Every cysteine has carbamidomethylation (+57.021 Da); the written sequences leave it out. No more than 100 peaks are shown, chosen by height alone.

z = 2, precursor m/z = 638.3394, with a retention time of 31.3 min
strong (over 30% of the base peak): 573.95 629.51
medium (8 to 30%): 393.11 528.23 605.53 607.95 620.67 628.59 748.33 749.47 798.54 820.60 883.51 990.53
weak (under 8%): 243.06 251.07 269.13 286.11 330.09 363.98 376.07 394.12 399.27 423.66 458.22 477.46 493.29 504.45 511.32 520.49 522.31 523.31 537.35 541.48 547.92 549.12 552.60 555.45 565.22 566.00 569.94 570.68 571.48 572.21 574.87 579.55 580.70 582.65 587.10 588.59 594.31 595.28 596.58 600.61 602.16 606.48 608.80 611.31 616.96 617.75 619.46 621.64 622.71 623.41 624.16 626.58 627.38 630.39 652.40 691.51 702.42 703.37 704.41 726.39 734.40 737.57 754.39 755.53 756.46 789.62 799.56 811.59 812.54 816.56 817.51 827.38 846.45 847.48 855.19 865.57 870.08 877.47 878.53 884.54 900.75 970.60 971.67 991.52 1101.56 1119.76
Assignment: ERLELLESMR (confidence 99%)
Mods: none
Backbone bonds with an ion: 8 of 9
Source protein: KOW domain-containing protein (Tb03.30P12.320, Q57ZE0)
Position in protein: 88-97
Taxon: Trypanosoma brucei
Stretches of unproven order: none
Fragment ions: 269.13 (b2-NH3), 286.11 (b2), 393.11 (y3), 394.12 (y3 iso1), 399.27 (b3), 511.32 (b4-NH3), 522.31 (y4), 523.31 (y4 iso1), 528.23 (b4), 573.95 (y9++), 623.41 (b5-H2O), 629.51 (prec-H2O++), 748.33 (y6), 749.47 (y6 iso1), 754.39 (b6), 755.53 (b6 iso1), 877.47 (y7), 883.51 (b7), 884.54 (b7 iso1), 970.60 (b8), 971.67 (b8 iso1), 990.53 (y8), 991.52 (y8 iso1), 1101.56 (b9)

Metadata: The analysed material came from Trypanosoma brucei brucei TREU927. The proteins were cleaved with trypsin. What were the spectra measured on? LTQ Orbitrap Elite. MS2 resolution: low (0.5 m/z tolerance).